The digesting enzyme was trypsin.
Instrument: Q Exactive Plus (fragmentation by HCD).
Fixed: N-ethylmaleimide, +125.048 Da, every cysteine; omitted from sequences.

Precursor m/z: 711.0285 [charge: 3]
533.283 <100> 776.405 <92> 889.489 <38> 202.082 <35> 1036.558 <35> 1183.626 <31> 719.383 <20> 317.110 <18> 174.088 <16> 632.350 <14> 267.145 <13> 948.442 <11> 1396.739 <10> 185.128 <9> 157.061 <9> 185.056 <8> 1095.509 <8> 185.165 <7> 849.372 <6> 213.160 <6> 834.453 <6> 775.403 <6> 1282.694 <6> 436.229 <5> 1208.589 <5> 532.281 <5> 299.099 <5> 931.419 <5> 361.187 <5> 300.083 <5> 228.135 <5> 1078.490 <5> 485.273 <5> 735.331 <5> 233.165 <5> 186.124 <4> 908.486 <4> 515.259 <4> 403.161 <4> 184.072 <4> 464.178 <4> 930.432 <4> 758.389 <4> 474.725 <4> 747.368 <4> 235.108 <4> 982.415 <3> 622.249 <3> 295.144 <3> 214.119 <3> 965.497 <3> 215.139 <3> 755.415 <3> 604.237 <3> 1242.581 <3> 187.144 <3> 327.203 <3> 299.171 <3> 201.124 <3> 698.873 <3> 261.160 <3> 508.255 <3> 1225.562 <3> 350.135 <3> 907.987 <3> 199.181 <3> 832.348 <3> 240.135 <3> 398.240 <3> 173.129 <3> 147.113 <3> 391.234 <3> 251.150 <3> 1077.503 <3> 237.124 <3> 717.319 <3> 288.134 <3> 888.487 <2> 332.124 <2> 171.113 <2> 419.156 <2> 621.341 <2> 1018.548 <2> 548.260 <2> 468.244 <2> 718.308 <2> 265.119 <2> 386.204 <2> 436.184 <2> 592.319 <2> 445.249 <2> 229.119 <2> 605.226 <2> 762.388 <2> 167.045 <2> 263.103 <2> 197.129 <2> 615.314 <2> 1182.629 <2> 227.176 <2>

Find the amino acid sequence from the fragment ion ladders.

Precursor at m/z 711.0285 and 3+, hence neutral mass 2130.064 Da.

For the y series, read from the C-terminus and start from water plus a proton (19.018):
y1 185.128: +166.110 = R(+10.01)
y ion 436.229: +251.101 = a gap, perhaps H + N
y ion 533.283: +97.054 = P
y ion 632.350: +99.067 = V
y ion 719.383: +87.033 = S
y ion 776.405: +57.022 = G
y ion 889.489: +113.084 = L/I
y ion 1036.558: +147.069 = F
y ion 1183.626: +147.068 = F
y ion 1282.694: +99.068 = V
y ion 1396.739: +114.045 = N
Subtracting the last y ion from MH+: 734.33 = unidentified residues

Start at 1.007 (a proton) and follow the b series from the N-terminus:
b2 202.082: +201.075 = a gap, perhaps N + S
b3 317.110: +115.028 = D
b4 464.178: +147.068 = F
b6 622.249: +158.071 = a gap, perhaps A + S, or G + T
b7 735.331: +113.082 = L/I
b8 849.372: +114.041 = N
b9 948.442: +99.070 = V
b10 1095.509: +147.067 = F
b11 1242.581: +147.072 = F

That gives (201.075 Da)DF(158.071 Da)LNVFFLGSVP(251.101 Da)R(+10); these steps do not settle the rest. L stands for leucine or isoleucine, which have the same mass.

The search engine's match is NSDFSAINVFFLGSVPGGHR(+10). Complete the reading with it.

201.075 Da is NS, whose residues add up to 201.075.
158.071 Da is SA, whose residues add up to 158.069.
251.101 Da is GGH, whose residues add up to 251.102.
Total: 2130.052 Da calculated, 2130.064 Da from the precursor.

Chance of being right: 99%
Ion assignments:
171.113  int LG
174.088  a2
184.072  b2-H2O
185.056  b2-NH3
185.128  y1
186.124  int NV-CO
197.129  int VP
202.082  b2
214.119  int NV
228.135  int IN
233.165  int FL-CO
235.108  int FS
261.160  int FL
263.103  int DF
267.145  y5^2+
295.144  int FF
299.099  b3-H2O
299.171  int AIN
300.083  b3-NH3
317.110  b3
327.203  int INV
332.124  int SDF-H2O
350.135  int SDF
361.187  int NVF
386.204  int SAIN
398.240  int AINV
436.184  a4
436.229  y4
445.249  y9^2+
464.178  b4
508.255  int NVFF
533.283  y5
592.319  y11^2+
604.237  b6-H2O
605.226  b6-NH3
622.249  b6
632.350  y6
698.873  y13^2+
717.319  b7-H2O
718.308  b7-NH3
719.383  y7
735.331  b7
755.415  y14^2+
758.389  y8-H2O
776.405  y8
832.348  b8-NH3
834.453  y16^2+
849.372  b8
889.489  y9
907.987  y17^2+
908.486  y17^2+ M+1
930.432  b9-H2O
931.419  b9-NH3
948.442  b9
965.497  y18^2+
1018.548  y10-H2O
1036.558  y10
1077.503  b10-H2O
1078.490  b10-NH3
1095.509  b10
1183.626  y11
1225.562  b11-NH3
1242.581  b11
1282.694  y12
1396.739  y13